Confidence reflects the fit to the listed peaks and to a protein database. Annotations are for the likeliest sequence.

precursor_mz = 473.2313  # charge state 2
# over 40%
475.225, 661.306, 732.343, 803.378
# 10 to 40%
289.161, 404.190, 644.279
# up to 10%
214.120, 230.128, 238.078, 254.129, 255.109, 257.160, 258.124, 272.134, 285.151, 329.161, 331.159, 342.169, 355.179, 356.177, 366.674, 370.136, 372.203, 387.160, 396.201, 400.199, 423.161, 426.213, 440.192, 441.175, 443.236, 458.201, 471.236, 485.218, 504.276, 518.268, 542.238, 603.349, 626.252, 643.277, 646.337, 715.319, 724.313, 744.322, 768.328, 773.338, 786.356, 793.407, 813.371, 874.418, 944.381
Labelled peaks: 289.161 [y2]; 404.190 [y3]; 475.225 [y4]; 661.306 [y5]; 331.159 [y5^2+]; 732.343 [y6]; 366.674 [y6^2+]; 803.378 [y7]; 874.418 [y8]; 214.120 [b3]; 285.151 [b4]; 471.236 [b5]; 272.134 [y2-NH3]; 387.160 [y3-NH3]; 458.201 [y4-NH3]; 644.279 [y5-NH3]; 715.319 [y6-NH3]; 786.356 [y7-NH3]; 257.160 [a4]; 230.128 [int AW-CO]; 258.124 [int AW]; 329.161 [int AAW]; 400.199 [int AAAW]
Possible identities:
#1 AAAAWADNR (prob. 99%)
Monoisotopic mass: 944.4464 Da; Mass error: +1.7 ppm; Share of listed intensity explained: 87%; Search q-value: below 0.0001; From protein: 3-ketoacyl-CoA thiolase (CCNA_00075, A0A0H3C565); Location: 177-185

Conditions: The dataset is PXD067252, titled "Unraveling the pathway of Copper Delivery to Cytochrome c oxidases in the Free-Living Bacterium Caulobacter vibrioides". The specimen is from Caulobacter vibrioides NA1000. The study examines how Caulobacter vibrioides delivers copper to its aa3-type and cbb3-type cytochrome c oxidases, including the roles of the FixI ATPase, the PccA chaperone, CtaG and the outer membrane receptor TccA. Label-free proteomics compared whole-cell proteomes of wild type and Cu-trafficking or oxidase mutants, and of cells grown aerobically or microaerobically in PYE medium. Sample conditions: strain: NA1000; material: whole cells. Digestion protease: trypsin. What were the spectra measured on? timsTOF Pro.